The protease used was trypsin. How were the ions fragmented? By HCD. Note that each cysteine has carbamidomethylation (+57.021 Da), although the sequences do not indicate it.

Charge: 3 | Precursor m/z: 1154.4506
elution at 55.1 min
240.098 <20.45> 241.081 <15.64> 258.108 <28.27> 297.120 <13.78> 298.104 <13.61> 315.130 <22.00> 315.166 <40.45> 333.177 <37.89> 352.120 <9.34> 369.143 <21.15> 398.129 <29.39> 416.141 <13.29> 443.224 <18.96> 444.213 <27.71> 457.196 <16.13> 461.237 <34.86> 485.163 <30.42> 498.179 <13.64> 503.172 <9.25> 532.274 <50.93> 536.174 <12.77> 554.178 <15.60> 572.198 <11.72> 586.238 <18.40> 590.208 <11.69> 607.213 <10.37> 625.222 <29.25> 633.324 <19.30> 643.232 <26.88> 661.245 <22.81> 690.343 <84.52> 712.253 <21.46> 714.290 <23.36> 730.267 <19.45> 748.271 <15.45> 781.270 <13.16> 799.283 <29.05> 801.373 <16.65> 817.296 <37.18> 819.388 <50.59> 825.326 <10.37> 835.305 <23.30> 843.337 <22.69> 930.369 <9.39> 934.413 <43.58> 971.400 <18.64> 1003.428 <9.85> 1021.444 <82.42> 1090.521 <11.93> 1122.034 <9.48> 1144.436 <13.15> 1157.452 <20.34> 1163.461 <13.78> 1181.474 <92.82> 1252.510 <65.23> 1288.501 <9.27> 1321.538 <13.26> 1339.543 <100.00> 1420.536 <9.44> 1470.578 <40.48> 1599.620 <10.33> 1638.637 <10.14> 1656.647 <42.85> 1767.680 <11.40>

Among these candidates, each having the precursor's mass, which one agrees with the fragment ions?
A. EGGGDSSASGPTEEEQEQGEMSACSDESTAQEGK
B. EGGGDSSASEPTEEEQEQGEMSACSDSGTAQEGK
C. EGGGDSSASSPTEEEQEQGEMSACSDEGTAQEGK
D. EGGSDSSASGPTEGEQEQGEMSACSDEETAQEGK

Final answer: C, EGGGDSSASSPTEEEQEQGEMSACSDEGTAQEGK.

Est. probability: 0.99
Peak annotations:
m/z 333.177: y3
m/z 461.237: y4
m/z 532.274: y5
m/z 633.324: y6
m/z 690.343: y7
m/z 819.388: y8
m/z 934.413: y9
m/z 1021.444: y10
m/z 1181.474: y11
m/z 1252.510: y12
m/z 1339.543: y13
m/z 1470.578: y14
m/z 1599.620: y15
m/z 1656.647: y16
m/z 416.141: b5
m/z 503.172: b6
m/z 590.208: b7
m/z 661.245: b8
m/z 748.271: b9
m/z 835.305: b10
m/z 1420.536: b15
m/z 315.166: y3-H2O
m/z 443.224: y4-H2O
m/z 444.213: y4-NH3
m/z 801.373: y8-H2O
m/z 1003.428: y10-H2O
m/z 1163.461: y11-H2O
m/z 1321.538: y13-H2O
m/z 1638.637: y16-H2O
m/z 1767.680: y17-NH3
m/z 398.129: b5-H2O
m/z 485.163: b6-H2O
m/z 572.198: b7-H2O
m/z 643.232: b8-H2O
m/z 730.267: b9-H2O
m/z 817.296: b10-H2O
m/z 1144.436: b13-H2O
m/z 240.098: internal EQ-H2O
m/z 258.108: internal EQ
m/z 297.120: internal EQG-H2O
m/z 315.130: internal EQG
m/z 457.196: internal PTEE
m/z 586.238: internal PTEEE
m/z 714.290: internal PTEEEQ